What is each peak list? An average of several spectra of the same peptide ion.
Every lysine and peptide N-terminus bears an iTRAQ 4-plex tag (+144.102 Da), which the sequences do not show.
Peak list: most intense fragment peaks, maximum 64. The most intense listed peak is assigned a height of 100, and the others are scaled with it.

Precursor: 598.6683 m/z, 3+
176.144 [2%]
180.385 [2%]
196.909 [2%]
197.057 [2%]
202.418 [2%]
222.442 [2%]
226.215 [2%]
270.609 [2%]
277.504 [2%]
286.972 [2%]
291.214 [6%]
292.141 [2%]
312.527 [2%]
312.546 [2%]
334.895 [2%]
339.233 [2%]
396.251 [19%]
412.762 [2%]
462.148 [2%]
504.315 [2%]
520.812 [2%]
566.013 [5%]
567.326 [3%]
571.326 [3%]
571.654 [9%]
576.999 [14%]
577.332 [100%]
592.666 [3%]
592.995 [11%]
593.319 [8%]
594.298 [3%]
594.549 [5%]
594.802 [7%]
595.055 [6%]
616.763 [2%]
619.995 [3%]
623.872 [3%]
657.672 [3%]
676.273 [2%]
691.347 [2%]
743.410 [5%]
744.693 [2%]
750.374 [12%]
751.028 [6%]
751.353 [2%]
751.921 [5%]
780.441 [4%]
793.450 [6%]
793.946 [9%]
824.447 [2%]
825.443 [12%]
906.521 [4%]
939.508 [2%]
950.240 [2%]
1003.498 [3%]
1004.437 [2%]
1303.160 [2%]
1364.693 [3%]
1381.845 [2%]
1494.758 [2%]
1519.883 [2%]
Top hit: M[Oxidation]QQINIDNNKK
ID confidence: 99%
Modifications: oxidation on M1
Elemental formula: C67[13C]9H132N21[15N]3O23S
Theoretical neutral mass: 1792.9831 Da
Matched intensity: 51%
Annotation: 291.214 y(1), 292.141 b(1), 339.233 y(3)^2, 396.251 y(4)^2, 567.326 y(7)^2, 577.332 prec-CH4SO^3, 592.666 prec-H2O^3, 592.995 prec-NH3^3, 593.319 prec-NH3^3 isotope, 623.872 y(8)^2, 751.921 y(10)^2, 906.521 y(5), 939.508 b(7)-CH4SO, 1003.498 b(7)

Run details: Origin (species): Plasmodium falciparum. Peptides were fragmented with HCD.